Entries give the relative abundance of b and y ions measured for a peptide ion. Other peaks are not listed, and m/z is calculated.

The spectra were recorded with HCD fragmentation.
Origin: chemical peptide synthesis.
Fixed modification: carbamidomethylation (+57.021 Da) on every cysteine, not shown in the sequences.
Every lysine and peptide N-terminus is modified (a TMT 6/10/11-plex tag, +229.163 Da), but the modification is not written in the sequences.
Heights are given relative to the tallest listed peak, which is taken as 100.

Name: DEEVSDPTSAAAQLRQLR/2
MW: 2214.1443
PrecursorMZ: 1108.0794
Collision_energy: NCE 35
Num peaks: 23
175.119 12 y1
288.203 2 y2
345.197 19 b1
416.262 5 y3
474.240 9 b2
572.363 1 y4
603.282 22 b3
656.378 90 y12^2
685.447 1 y5
702.351 13 b4
757.408 1 y14^2
789.383 5 b5
806.942 4 y15^2
871.463 4 y16^2
884.542 1 y7
904.410 100 b6
935.984 22 y17^2
964.482 1 b16^2
1021.024 3 b17^2
1026.617 1 y9
1113.649 1 y10
1311.749 41 y12
1741.919 1 y16

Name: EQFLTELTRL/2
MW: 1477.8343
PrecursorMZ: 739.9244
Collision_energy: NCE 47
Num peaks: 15
132.102 4 y1
288.203 13 y2
359.213 88 b1
389.251 30 y3
487.271 100 b2
502.335 26 y4
631.377 7 y5
634.340 99 b3
732.425 17 y6
747.424 44 b4
848.472 28 b5
977.514 26 b6
992.578 7 y8
1120.636 8 y9
1191.646 5 b8

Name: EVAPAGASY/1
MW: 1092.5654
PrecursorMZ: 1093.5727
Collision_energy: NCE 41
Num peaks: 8
182.081 2 y1
269.113 4 y2
359.213 100 b1
458.281 45 b2
529.318 19 b3
626.371 3 b4
697.408 3 b5
754.430 2 b6